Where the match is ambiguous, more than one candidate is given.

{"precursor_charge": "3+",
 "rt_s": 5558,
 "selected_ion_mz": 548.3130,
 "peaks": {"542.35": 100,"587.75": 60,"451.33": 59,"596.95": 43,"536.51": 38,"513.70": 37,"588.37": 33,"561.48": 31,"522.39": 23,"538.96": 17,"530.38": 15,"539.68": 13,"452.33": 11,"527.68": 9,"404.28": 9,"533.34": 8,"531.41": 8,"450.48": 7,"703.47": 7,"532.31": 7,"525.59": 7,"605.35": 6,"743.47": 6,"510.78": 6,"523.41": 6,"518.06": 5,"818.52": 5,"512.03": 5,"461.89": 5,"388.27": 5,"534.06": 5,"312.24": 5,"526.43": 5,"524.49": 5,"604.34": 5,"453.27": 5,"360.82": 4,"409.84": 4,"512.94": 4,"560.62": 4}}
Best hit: (tmtpro)-ADIVDSDTAK(tmtpro) (confident)
PTMs: a TMTpro tag on the N-terminus and a TMTpro tag on K10; Formula: C58[13C]14H121N13[15N]4O25; Theoretical neutral mass: 1641.9071 Da; Mass error: +6.1 ppm; Intensity explained: 59%; Bond coverage: 6 of 9; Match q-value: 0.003; Protein: Bridge-like lipid transfer protein family member 1 (BLTP1, Q2LD37); Position in protein: 2480-2489; Neutral mass: 1641.917 Da; Residues whose order the peaks leave open: A1-I3, S6-D7
Fragment matches:
- y5-H2O++, 404.28
- b5++, 409.84
- y1, 451.33
- y1 isotope, 452.33
- b7++, 510.78
- y2, 522.39
- y2 isotope, 523.41
- precursor-H2O+++, 542.35
- b8++, 561.48
- b9-H2O++, 587.75
- b9++, 596.95
- b3, 604.34
- y3-H2O, 605.35
- b4, 703.47
- b5, 818.52

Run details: The material is from Homo sapiens. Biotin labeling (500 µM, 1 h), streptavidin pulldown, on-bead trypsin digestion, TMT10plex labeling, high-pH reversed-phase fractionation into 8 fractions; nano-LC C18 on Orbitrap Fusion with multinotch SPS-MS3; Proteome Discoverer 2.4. The sample: strain: HEK293A; material: cells; extract: streptavidin pulldown of biotinylated proteins; multiplexed conditions: Galphaq(Q209L)-TurboID, Galphaq(wild type)-TurboID, TurboID-CaaX control. The peptides come from proteins digested with trypsin. Fragment spectra were generated by CID and measured on Orbitrap Fusion. Fragment m/z values are accurate only to about 0.5.